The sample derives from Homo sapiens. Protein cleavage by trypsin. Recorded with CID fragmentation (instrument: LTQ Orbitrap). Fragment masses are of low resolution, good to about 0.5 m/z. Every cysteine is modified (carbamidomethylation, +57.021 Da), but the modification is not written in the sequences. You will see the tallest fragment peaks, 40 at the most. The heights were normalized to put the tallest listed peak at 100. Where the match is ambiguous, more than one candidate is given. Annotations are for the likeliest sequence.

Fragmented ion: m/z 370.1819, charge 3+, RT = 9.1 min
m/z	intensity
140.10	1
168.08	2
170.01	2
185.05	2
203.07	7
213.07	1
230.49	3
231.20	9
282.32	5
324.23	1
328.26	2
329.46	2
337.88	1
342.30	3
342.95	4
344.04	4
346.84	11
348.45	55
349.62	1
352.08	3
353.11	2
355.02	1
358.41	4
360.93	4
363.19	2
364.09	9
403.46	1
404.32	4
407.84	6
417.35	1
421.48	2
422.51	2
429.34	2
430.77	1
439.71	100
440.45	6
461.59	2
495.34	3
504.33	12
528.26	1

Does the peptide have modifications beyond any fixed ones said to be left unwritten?
Yes, this peptide has oxidation on M7.

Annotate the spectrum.
282.32 (y4++), 346.84 (y5++ +E), 439.71 (y7++ +AD), 504.33 (y8++ +E), 231.20 (b2 +TE), 203.07 (a2), 364.09 (precursor-H2O+++)

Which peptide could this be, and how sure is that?
TEADELM[Oxidation]KR
Assignment confidence: near certain, 99%

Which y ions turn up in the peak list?
y4, y5, y7 and y8.